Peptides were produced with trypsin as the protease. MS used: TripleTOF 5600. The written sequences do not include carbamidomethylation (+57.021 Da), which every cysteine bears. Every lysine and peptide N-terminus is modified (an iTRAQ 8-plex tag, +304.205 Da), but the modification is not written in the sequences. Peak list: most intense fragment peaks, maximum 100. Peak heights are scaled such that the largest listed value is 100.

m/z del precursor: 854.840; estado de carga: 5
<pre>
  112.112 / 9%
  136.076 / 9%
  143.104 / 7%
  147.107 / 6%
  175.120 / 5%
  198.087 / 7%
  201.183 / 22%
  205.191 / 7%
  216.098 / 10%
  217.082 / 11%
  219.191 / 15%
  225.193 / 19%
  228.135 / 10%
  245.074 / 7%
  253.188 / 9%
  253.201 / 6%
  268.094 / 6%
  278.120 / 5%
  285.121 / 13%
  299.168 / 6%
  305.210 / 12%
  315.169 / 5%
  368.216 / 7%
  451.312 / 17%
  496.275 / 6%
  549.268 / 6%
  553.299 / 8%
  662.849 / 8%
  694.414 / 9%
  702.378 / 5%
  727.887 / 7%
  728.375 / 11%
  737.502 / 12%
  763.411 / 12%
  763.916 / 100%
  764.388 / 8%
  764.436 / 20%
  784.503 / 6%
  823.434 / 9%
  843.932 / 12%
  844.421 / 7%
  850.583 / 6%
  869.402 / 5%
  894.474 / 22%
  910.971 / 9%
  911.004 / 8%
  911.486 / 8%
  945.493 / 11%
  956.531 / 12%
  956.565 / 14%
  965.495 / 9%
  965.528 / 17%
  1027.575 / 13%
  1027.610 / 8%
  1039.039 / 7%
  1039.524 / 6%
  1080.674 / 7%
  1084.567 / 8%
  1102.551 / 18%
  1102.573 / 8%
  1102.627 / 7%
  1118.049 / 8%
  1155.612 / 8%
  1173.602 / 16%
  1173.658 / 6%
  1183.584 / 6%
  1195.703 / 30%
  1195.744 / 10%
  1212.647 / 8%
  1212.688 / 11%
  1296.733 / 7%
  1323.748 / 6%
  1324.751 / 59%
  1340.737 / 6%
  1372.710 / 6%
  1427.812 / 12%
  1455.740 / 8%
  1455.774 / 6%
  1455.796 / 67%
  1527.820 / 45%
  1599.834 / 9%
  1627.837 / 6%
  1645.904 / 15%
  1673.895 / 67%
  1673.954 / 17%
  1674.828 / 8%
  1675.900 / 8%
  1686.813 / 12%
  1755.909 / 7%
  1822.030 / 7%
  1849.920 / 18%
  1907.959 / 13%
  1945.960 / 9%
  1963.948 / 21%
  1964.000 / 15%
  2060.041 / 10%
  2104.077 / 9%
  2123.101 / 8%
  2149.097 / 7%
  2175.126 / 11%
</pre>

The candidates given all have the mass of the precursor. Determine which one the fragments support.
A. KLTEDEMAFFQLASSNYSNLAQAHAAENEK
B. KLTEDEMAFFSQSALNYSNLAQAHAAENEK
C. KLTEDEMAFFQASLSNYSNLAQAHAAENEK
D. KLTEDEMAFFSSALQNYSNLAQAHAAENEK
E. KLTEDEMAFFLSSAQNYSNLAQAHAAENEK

Which one? B, KLTEDEMAFFSQSALNYSNLAQAHAAENEK.

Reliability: high
Explained peaks: imm(Y) at 136.076, internal-SQ-H2O at 198.087, internal-SQ at 216.098, internal-ED-CO at 217.082, internal-LN at 228.135, internal-ED at 245.074, internal-ALN at 299.168, cleaved tag at 305.210, y1 at 451.312, y3 at 694.414, b1 at 737.502, b8++ at 763.916, y4 at 823.434, y13++ at 843.932, b2 at 850.583, y5 at 894.474, b10++ at 911.004, b11-H2O++ at 945.493, y6 at 965.528, y16++ at 1039.039, b4 at 1080.674, y7-H2O at 1084.567, b24+++ at 1102.551, y7 at 1102.573, y18++ at 1118.049, y8-H2O at 1155.612, y8 at 1173.602, b5 at 1195.703, b6 at 1324.751, y10 at 1372.710, b7 at 1455.796, y12 at 1599.834, a9 at 1645.904, b9 at 1673.895, y14 at 1849.920, b11 at 1907.959, y15-H2O at 1945.960, y15 at 1964.000, y16-NH3 at 2060.041, b13 at 2123.101